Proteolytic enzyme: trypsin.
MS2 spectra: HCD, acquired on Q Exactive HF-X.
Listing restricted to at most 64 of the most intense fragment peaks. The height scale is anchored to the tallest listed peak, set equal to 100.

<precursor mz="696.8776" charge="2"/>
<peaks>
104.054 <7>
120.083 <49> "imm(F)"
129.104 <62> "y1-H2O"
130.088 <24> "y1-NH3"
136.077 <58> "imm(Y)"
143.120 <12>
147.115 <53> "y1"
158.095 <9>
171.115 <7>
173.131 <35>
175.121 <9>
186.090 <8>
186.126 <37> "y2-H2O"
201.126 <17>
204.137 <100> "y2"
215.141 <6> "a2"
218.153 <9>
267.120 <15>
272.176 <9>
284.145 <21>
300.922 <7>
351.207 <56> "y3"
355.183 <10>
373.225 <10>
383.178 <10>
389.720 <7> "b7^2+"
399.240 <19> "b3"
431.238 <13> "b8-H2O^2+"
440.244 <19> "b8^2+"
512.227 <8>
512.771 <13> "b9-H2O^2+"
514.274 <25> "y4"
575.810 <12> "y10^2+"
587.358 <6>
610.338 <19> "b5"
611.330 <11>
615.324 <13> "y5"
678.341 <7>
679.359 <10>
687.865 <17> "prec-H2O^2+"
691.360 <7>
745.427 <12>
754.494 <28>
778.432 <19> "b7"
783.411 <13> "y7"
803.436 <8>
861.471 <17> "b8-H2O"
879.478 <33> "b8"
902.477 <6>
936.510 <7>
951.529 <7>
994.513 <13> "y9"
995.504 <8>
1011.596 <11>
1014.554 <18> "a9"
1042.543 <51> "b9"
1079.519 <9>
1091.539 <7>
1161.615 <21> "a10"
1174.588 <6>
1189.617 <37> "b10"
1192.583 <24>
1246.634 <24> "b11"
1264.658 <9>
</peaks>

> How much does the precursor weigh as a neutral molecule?
A neutral mass of 1391.741 Da follows from (m/z − 1.00728) × 2.

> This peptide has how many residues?
12 residues in total.

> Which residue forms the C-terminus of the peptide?
K, that is, lysine.

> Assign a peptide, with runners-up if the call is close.
LERPNPATYFGK
Certainty: almost certain

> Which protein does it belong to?
GTPase HflX (hflX, A0AB35G029, Leuconostoc gelidum), residues 52 to 63; number of other genes with the same peptide: 1.

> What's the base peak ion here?
m/z 204.137 is labelled y2, which refers to the last 2 residues (GK), charge 1+.